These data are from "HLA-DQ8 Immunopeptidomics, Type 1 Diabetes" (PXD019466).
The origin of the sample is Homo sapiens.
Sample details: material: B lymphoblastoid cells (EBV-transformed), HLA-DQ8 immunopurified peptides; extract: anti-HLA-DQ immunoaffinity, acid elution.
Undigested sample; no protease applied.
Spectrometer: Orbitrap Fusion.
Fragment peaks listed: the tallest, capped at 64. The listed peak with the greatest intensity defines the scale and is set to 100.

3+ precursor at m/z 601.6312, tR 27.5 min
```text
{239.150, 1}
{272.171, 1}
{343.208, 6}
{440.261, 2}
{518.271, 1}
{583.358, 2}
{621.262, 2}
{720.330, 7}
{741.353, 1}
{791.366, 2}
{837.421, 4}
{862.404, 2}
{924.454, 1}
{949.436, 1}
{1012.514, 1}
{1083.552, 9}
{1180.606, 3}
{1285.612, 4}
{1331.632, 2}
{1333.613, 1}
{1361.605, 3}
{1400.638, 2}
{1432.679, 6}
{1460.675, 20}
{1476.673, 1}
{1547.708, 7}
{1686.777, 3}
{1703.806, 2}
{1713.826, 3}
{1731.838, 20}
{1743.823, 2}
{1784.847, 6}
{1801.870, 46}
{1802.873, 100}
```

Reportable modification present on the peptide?
No, none to report.

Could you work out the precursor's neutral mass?
1801.872 Da, found by subtracting 1.00728 from the m/z and multiplying the difference by 3.

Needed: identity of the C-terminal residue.
It is alanine (A).

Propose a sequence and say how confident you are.
VRFDSDAASPREEPRA
Estimated probability: 0.99

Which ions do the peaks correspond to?
239.150 = b2-17 | 343.208 = y3 | 518.271 = b4 | 720.330 = b6 | 791.366 = b7 | 837.421 = y7-17 | 862.404 = b8 | 924.454 = y8-17 | 949.436 = b9 | 1012.514 = y9 | 1083.552 = y10 | 1285.612 = y12 | 1331.632 = b12 | 1400.638 = y13 | 1432.679 = a13 | 1460.675 = b13 | 1547.708 = y14 | 1686.777 = y15-17 | 1703.806 = y15 | 1713.826 = b15 | 1802.873 = precursor

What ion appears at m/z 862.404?
The annotation at m/z 862.404 is b8, which stands for the first 8 residues (VRFDSDAA), charge 1+.

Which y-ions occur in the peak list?
y3, y9, y10, y12, y13, y14 and y15.

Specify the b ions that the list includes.
b4, b6, b7, b8, b9, b12, b13 and b15.

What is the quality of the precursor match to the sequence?
A theoretical m/z of 601.6309 puts the error at +0.6 ppm.